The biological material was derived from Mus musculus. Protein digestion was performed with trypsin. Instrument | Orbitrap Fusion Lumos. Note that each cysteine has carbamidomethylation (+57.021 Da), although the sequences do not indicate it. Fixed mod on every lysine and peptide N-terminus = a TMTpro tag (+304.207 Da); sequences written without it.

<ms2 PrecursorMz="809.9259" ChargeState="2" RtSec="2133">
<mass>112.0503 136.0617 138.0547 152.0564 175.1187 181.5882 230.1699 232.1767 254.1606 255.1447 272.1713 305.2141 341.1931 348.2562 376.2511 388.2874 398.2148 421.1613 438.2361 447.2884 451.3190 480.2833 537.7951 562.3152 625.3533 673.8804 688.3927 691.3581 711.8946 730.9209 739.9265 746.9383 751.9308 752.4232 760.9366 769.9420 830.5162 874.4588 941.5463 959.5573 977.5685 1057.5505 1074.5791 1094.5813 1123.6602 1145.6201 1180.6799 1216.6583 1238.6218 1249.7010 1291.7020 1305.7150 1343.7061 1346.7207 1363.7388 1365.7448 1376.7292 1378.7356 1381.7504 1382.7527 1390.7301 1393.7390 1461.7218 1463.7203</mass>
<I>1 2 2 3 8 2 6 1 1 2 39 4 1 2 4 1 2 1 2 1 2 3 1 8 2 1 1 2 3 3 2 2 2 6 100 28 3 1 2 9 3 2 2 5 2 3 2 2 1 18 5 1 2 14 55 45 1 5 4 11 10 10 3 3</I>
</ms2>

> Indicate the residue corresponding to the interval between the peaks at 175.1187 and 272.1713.
A difference of 97.0526 is observed; it matches proline (P), residue mass 97.0528.

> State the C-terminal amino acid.
Arginine [R].

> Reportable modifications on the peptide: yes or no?
Yes, list phosphorylation on S7.

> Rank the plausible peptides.
1) AADEKGS[+79.9663]PR 99%

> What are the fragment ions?
175.1187: y1, 272.1713: y2, 376.2511: b1, 447.2884: b2, 562.3152: b3, 691.3581: b4, 1123.6602: b5, 1180.6799: b6, 254.1606: y2-H2O, 255.1447: y2-NH3, 341.1931: y3-H3PO4, 421.1613: y3-H2O, 398.2148: y4-H3PO4, 830.5162: y5-H3PO4, 959.5573: y6-H3PO4, 480.2833: y6-H3PO4²⁺, 1074.5791: y7-H3PO4, 537.7951: y7-H3PO4²⁺, 1145.6201: y8-H3PO4, 1249.7010: b7-H3PO4, 625.3533: b7-H3PO4²⁺, 673.8804: b8-H3PO4²⁺, 348.2562: a1, 760.9366: parent-H3PO4²⁺, 305.2141: whole tag

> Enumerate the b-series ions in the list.
b1, b2, b3, b4, b5 and b6.

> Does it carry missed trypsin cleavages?
The missed-cleavage count is 1, with no cut after K5.

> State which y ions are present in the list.
y1 and y2.